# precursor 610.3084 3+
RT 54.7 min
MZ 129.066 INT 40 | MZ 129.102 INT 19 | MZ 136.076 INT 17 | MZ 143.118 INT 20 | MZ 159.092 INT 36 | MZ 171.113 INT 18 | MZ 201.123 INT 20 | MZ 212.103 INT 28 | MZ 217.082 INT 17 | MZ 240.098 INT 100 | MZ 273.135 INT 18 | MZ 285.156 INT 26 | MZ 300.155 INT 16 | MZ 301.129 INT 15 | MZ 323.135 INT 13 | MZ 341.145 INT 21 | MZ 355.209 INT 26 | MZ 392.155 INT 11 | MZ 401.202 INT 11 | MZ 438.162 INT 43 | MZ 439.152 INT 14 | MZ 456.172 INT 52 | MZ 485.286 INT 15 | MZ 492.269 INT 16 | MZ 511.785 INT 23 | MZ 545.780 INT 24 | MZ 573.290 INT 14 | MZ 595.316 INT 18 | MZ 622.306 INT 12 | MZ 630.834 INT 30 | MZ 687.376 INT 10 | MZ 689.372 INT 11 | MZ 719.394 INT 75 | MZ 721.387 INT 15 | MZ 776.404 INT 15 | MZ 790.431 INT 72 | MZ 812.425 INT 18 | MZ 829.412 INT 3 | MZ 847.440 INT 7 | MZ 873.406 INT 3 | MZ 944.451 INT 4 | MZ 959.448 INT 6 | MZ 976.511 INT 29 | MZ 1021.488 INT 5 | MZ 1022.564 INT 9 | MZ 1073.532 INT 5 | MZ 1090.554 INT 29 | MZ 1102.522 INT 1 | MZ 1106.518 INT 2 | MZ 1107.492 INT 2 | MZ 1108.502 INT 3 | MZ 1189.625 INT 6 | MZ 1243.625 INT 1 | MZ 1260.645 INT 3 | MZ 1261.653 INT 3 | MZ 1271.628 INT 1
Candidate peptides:
#1 [Gln->pyro-Glu]-QQTDIAVNWAGGLHHAK 0.99
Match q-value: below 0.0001; Protein: Histone deacetylase 1 (Hdac1, O09106); Precursor neutral mass: 1827.903 Da; Order taken from the database: Q1-Q2, G11-L13, H15-K17
Peak identities: int(AG) = 129.066 | y(1)-H2O = 129.102 | int(AV-CO) = 143.118 | W immonium = 159.092 | int(AV) = 171.113 | y(2)-NH3 = 201.123 | a(2) = 212.103 | int(TD) = 217.082 | b(2) = 240.098 | int(NW-CO) = 273.135 | int(AVN) = 285.156 | int(DIA) = 300.155 | int(NW) = 301.129 | b(3)-H2O = 323.135 | b(3) = 341.145 | y(3) = 355.209 | int(TDIA) = 401.202 | b(4)-H2O = 438.162 | b(4) = 456.172 | y(4) = 492.269 | y(10)++ = 545.780 | y(11)++ = 595.316 | y(12)++ = 630.834 | y(13)++ = 687.376 | y(7) = 719.394 | y(8) = 790.431 | y(9) = 976.511 | y(10)-NH3 = 1073.532 | y(10) = 1090.554 | y(11) = 1189.625 | y(12)-NH3 = 1243.625

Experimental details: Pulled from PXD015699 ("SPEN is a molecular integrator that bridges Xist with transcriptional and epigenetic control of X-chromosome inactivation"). This sample is of Mus musculus origin. The peptides result from digestion with trypsin. The fragmentation method was HCD, and the measurements were made on Q Exactive HF-X.